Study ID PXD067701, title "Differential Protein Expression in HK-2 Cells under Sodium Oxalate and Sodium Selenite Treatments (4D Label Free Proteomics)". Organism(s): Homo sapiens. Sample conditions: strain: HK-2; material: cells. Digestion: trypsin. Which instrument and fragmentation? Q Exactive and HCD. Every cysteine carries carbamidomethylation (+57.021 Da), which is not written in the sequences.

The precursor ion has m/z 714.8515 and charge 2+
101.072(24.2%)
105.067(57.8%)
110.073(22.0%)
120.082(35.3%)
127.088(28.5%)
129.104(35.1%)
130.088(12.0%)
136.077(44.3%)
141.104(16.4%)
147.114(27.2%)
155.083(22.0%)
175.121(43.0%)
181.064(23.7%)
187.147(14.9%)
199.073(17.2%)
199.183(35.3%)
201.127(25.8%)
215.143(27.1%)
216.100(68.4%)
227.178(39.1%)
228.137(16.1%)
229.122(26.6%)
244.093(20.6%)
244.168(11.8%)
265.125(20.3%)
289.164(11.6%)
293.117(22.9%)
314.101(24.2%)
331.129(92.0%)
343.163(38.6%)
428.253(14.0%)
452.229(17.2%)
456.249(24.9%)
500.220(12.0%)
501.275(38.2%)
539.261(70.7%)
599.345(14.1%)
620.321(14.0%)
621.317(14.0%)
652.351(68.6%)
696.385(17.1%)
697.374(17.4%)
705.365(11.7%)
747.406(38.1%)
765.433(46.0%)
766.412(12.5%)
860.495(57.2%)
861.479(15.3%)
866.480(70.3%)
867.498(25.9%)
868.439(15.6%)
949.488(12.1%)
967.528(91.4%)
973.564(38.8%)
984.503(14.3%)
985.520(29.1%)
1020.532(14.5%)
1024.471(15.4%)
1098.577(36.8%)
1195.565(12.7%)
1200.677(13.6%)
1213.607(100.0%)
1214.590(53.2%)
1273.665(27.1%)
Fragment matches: 175.121 -> y1 +R, 289.164 -> y2 +N, 452.229 -> y3 +Y, 539.261 -> y4 +S, 652.351 -> y5 +L, 765.433 -> y6 +L, 866.480 -> y7 +T, 967.528 -> y8 +T, 1098.577 -> y9 +M, 1213.607 -> y10 +D, 216.100 -> b2 +SQ, 331.129 -> b3 +D, 199.073 -> b2-NH3, 314.101 -> b3-NH3, 187.147 -> TL-CO internal, 199.183 -> LL-CO internal, 201.127 -> LS internal, 215.143 -> TL internal, 227.178 -> LL internal, 101.072 -> Q immonium, 136.077 -> Y immonium
Top hit: SQDMTTLLSYNR [confident]
Bonds covered: 10 of 11
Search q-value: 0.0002
Protein: Aldo-keto reductase family 1 member B1 (AKR1B1, P15121)
Protein positions: 283-294
Organism: Homo sapiens
Observed mass: 1427.688 Da
Specificity: one end was not made by the enzyme
Stretches of unproven order: S1-Q2